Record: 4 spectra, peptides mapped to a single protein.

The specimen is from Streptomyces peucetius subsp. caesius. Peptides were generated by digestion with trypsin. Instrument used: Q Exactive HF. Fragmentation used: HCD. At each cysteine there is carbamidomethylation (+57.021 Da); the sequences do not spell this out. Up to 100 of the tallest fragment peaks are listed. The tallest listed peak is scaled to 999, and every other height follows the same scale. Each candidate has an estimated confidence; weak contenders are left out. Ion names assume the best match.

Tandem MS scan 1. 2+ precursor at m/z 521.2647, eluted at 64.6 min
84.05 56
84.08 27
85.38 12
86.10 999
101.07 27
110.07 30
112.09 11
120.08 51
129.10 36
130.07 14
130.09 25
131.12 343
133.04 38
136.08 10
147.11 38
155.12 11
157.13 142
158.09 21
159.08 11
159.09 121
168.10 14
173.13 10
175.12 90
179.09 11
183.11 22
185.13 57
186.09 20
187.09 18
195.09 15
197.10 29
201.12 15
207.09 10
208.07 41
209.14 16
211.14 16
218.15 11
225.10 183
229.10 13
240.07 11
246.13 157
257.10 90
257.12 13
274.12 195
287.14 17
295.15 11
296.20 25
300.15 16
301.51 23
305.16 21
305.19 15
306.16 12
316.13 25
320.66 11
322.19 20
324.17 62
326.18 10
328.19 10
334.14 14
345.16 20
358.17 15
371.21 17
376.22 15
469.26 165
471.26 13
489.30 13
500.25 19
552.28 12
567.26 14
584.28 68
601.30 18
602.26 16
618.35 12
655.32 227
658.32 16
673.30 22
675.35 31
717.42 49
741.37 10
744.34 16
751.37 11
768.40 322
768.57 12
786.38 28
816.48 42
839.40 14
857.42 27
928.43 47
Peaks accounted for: y1 +R 175.12, y2 +F 322.19, y3 +F 469.26, y4 +D 584.28, y5 +A 655.32, y6 +L 768.40, y7 +C 928.43, b2 +LC 274.12, y1-NH3 158.09, y2-NH3 305.16, y4-NH3 567.26, y6-NH3 751.37, a2 246.13, internal LA-CO 157.13, internal LA 185.13, internal FF 295.15, internal LAD 300.15, internal ADF 334.14, internal CLA 345.16, Imm-L/I 86.10, Imm-R-NH3 112.09, Imm-F 120.08, Imm-C(cam) 133.04
Matches:
- LCLADFFR [99%]

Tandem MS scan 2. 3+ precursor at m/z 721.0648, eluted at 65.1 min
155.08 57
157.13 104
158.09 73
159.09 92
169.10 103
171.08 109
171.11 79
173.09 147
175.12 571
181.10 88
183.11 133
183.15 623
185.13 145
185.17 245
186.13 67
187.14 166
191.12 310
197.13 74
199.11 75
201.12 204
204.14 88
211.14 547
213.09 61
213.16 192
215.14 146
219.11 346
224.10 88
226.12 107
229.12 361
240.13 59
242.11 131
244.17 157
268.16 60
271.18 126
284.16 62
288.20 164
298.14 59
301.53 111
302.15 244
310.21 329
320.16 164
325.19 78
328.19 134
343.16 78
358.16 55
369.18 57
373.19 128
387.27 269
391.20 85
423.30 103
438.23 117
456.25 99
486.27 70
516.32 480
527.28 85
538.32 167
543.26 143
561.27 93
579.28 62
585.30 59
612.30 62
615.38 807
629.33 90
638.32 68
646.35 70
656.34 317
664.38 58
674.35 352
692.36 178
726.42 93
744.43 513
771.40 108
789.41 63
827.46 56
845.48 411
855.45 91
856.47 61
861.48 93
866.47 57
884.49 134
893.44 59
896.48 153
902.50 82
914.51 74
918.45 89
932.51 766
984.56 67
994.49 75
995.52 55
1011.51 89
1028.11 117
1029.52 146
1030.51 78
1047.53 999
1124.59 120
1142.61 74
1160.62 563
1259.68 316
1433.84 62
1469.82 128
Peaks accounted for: y1 +R 175.12, y2 +I 288.20, y3 +V 387.27, y4 +E 516.32, y5 +V 615.38, y6 +E 744.43, y7 +T 845.48, y8 +S 932.51, y9 +D 1047.53, y10 +L 1160.62, y11 +V 1259.68, y13 +PI 1469.82, b2 +FA 219.11, b3 +T 320.16, b4 +A 391.20, b6 +ST 579.28, b7 +L 692.36, b8 +P 789.41, b9 +I 902.50, y1-NH3 158.09, y2-NH3 271.18, y7-H2O 827.46, y9-H2O 1029.52, y9-NH3 1030.51, y10-H2O 1142.61, b3-H2O 302.15, b4-H2O 373.19, b6-H2O 561.27, b7-H2O 674.35, b8-H2O 771.40, b9-H2O 884.49, a2 191.12, internal AT-H2O 155.08, internal AT 173.09, internal LP-CO 183.15, internal IV-CO 185.17, internal TL-CO 187.14, internal TL-H2O 197.13, internal LD-CO 201.12, internal LP 211.14, internal IV 213.16, internal TL 215.14, internal LD 229.12, internal PIV 310.21, internal VLD 328.19, internal EVE 358.16, internal LPIV 423.30, internal PIVLD 538.32
Matches:
- FATASTLPIVLDSTEVEVIR [99%]

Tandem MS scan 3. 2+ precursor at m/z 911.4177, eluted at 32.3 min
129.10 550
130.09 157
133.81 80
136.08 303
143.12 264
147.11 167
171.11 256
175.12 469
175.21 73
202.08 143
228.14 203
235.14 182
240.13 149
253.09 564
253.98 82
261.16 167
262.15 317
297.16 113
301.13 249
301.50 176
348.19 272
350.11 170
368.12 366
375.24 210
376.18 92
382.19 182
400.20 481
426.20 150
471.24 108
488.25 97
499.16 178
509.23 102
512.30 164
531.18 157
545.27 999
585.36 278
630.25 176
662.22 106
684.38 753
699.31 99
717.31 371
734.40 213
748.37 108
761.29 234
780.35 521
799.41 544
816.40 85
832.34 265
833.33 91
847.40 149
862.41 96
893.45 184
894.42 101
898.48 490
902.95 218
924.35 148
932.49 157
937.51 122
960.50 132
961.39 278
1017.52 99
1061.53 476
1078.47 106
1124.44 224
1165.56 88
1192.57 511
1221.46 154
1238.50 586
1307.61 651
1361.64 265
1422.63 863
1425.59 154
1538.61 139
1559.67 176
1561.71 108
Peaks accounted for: y1 +R 175.12, y2 +S 262.15, y4 +PE 488.25, y5 +G 545.27, y7 +GD 717.31, y8 +D 832.34, y9 +E 961.39, y10 +Y 1124.44, y11 +N 1238.50, b2 +AV 171.11, y7-H2O 699.31, y11-NH3 1221.46, a2 143.12, Imm-Y 136.08
Matches:
- AVINSVNYEDGDGPESR [99%]

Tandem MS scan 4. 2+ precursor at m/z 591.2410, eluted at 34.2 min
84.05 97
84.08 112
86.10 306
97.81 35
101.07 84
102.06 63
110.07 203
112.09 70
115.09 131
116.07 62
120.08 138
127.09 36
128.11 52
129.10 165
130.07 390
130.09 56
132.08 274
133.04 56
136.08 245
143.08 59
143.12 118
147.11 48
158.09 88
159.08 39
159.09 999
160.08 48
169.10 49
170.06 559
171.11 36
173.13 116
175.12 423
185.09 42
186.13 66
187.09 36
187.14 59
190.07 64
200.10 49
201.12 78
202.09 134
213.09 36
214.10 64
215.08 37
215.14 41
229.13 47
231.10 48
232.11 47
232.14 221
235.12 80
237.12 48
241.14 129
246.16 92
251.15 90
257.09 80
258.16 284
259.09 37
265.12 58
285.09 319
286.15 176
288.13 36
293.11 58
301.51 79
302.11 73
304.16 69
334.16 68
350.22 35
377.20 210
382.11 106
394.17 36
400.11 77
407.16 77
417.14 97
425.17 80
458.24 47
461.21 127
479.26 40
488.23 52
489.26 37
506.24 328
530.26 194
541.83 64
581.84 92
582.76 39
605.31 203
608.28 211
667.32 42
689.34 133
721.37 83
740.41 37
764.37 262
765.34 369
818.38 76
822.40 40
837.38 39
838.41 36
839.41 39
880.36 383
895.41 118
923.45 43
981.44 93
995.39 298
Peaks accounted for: y1 +R 175.12, y2 +A 246.16, y3 +M 377.20, y4 +E 506.24, y5 +V 605.31, y6 +C 765.34, y7 +D 880.36, y8 +D 995.39, b2 +WD 302.11, b3 +D 417.14, y1-NH3 158.09, y2-NH3 229.13, y4-H2O 488.23, Imm-E-H2O 84.05, Imm-E 102.06, Imm-R-NH3 112.09, Imm-C(cam) 133.04, Imm-W 159.09
Matches:
- WDDCVEMAR [99%]

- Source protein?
  Methionine synthase (metH, A0ABY6I2M6).

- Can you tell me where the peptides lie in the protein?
  WDDCVEMAR (373-381), FATASTLPIVLDSTEVEVIR (413-432), AVINSVNYEDGDGPESR (442-458), LCLADFFR (1020-1027).

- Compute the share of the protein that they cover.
  The protein has 1170 residues and they cover 54 of them (5%).